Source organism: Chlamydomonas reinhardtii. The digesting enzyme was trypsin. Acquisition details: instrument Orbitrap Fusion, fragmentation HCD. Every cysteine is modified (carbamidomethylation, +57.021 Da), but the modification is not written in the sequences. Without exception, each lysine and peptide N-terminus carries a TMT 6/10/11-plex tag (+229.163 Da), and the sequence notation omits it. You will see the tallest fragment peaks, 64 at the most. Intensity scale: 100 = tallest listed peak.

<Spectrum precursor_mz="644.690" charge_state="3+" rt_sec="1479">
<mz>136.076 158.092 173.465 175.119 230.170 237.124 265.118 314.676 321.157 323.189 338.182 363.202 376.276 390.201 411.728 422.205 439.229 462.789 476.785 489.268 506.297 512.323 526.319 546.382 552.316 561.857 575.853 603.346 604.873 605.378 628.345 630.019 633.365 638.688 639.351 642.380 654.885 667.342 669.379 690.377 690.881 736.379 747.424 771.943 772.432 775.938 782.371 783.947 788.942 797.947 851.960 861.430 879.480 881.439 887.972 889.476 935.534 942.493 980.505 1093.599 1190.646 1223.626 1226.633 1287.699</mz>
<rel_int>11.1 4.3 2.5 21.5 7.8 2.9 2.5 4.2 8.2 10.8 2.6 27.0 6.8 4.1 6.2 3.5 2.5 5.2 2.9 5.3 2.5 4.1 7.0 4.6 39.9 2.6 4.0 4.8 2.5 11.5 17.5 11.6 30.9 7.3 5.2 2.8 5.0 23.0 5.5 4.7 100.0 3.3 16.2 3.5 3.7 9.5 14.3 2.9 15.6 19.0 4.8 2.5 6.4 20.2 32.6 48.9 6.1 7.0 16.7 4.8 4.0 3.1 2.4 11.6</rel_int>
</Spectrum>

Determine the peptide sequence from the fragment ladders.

Precursor: m/z 644.690; charge: 3+; neutral mass: 1931.048 Da.

The y series goes from the C-terminus, and its starting value is water plus a proton (19.018):
y1 175.119: +156.101 = R
y2 338.182: +163.063 = Y
y3 439.229: +101.047 = T
y4 552.316: +113.087 = L/I
y5 667.342: +115.026 = D
y6 782.371: +115.029 = D
y7 881.439: +99.068 = V
y8 980.505: +99.066 = V
y9 1093.599: +113.094 = L/I
y10 1190.646: +97.047 = P
y11 1287.699: +97.053 = P
How far from the last y ion to MH+? 644.36 = a gap of unknown composition

The b series is read from the N-terminus and starts from a proton (1.007):
b1 390.201: +389.194 = C(+57.02) with the terminal +229.16
b2 489.268: +99.067 = V

Joining the ladders at b 489.268 and y 1287.699: 156.10 = R

The matched peptide is CVRPPLVVDDITYR, calculated mass 1931.050 Da. These steps cannot tell L from I.

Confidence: confident, 99%
Annotation: 136.076 immonium Y, 158.092 y1-NH3, 175.119 y1, 230.170 tag ion, 237.124 int. TY-CO, 265.118 int. TY, 314.676 b3-NH3 2+, 321.157 y2-NH3, 323.189 b3 2+, 338.182 y2, 363.202 b4-NH3 2+, 390.201 b1, 411.728 b5-NH3 2+, 422.205 y3-NH3, 439.229 y3, 476.785 b6 2+, 489.268 b2, 526.319 b7 2+, 552.316 y4, 575.853 b8 2+, 628.345 b3-NH3, 633.365 b9 2+, 638.688 precursor-H2O 3+, 667.342 y5, 690.881 b10 2+, 747.424 b11 2+, 771.943 y13 2+, 782.371 y6, 788.942 b12-H2O 2+, 797.947 b12 2+, 879.480 b13 2+, 881.439 y7, 935.534 b6-NH3, 980.505 y8, 1093.599 y9, 1190.646 y10, 1287.699 y11